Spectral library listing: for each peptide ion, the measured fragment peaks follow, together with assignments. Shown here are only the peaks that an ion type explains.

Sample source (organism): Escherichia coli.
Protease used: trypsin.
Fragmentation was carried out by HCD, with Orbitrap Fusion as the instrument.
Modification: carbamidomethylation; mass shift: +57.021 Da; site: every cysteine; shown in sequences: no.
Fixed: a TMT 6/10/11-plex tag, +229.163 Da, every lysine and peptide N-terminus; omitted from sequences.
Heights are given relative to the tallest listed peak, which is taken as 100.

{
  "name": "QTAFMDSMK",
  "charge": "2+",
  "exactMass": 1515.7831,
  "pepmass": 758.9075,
  "mz_values": [120.081,330.240,358.235,376.282,431.287,459.282,502.324,507.322,512.309,530.319,594.353,649.392,677.387,709.380,749.901,750.392,808.427,840.420,923.453,987.487,1010.485,1058.524,1113.534,1141.532,1159.567],
  "intensity_values": [10,38,71,57,12,45,11,17,6,44,100,12,40,25,20,16,18,33,72,35,22,28,6,13,49],
  "ion": ["imm(F)","a1","b1","y1","a2","b2","a3","y2","b3-H2O","b3","y3","a4","b4","y4","precursor-H2O 2+","precursor-NH3 2+","b5","y5","b6","y6","b7","y7","a8","b8","y8"]
}
Confidence in the match: very high